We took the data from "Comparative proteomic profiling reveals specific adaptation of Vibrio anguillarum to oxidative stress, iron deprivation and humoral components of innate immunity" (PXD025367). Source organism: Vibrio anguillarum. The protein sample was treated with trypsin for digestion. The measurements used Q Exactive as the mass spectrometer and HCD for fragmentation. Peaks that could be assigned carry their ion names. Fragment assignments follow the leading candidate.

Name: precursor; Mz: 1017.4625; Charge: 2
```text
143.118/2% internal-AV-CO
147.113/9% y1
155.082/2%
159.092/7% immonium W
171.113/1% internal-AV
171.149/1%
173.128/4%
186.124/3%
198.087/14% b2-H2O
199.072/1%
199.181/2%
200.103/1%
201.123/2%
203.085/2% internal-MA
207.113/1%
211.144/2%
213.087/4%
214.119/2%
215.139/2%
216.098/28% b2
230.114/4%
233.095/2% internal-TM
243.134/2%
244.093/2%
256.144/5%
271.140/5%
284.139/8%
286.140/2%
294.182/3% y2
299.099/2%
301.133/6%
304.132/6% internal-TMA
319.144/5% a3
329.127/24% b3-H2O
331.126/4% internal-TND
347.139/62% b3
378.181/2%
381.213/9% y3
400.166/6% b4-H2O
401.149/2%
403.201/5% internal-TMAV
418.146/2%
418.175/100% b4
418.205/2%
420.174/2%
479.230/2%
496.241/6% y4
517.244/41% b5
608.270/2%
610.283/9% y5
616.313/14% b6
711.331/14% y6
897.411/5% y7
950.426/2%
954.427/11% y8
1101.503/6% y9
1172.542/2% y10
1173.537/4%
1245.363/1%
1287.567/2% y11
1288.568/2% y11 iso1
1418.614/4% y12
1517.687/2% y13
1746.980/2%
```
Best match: [Carbamyl]-ATMAVVMDAFGWTNDSFK
Posterior probability: 0.90
Mods: carbamylation on the N-terminus
Calculated monoisotopic mass: 2032.9023 Da
Matched intensity: 83%
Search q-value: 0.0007
Measured neutral mass: 2032.910 Da
Order not shown by the fragments: A1-T2